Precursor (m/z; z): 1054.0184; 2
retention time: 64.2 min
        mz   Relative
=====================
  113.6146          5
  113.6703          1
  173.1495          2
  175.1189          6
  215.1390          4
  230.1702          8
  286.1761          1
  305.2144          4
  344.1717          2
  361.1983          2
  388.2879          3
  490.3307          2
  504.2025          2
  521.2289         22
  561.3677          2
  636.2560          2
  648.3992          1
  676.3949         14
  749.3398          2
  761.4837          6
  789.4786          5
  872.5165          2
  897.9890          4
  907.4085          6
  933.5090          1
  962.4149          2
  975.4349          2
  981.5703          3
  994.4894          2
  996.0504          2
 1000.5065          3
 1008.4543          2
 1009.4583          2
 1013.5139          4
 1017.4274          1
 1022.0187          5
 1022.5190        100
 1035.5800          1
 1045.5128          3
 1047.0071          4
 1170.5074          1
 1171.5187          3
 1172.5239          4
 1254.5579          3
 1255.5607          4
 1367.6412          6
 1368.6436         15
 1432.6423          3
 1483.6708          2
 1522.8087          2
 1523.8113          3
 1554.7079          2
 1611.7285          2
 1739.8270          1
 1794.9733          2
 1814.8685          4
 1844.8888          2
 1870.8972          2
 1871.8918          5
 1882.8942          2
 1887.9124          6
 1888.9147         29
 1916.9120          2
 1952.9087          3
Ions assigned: {"y1": 175.12, "y2": 361.20, "y3": 521.23, "y4": 636.26, "y5": 749.34, "y7": 907.41, "y8": 1008.45, "y9": 1171.52, "b2": 490.33, "b3": 561.37, "b4": 676.39, "b5": 789.48, "y2-NH3": 344.17, "y3-NH3": 504.20, "y10-CH4SO": 1254.56, "y11-CH4SO": 1367.64, "b6-CH4SO": 872.52, "b7-CH4SO": 1035.58, "b12-CH4SO": 1522.81, "a4": 648.40, "a5": 761.48, "p-CH4SO^2": 1022.02, "p-NH3^2": 1045.51, "tag ion": 305.21, "y8 M+1": 1009.46, "y9 M+1": 1172.52}
Best hit: K(+304.21)GADIM(+15.99)YTGTLDC(+57.02)WR
Assignment confidence: possible
Also possible: (+304.21)-KGADIM(+15.99)YTGTLDC(+57.02)WR, possible
The doubt is over which residue is modified.
Organism: Mus musculus
Observed mass: 2106.022 Da

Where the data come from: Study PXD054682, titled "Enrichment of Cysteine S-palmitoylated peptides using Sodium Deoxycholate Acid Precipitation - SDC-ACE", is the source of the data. The study's record names Acyrthosiphon pisum and Mus musculus. Conditions of this sample: material: tissue membrane protein fraction (pooled TMT mix of six tissues); tmt channels: kidney, heart, brain, liver, brown adipose tissue, white adipose tissue (2 replicates each), tissue mixture; extract: SDC-ACE enriched de-palmitoylated peptides; method: TMTpro labelling, high pH RP fractionation, Orbitrap Exploris 480, HCD; fraction: high pH fraction 04. Protease: trypsin. Tandem mass spectra were obtained by HCD.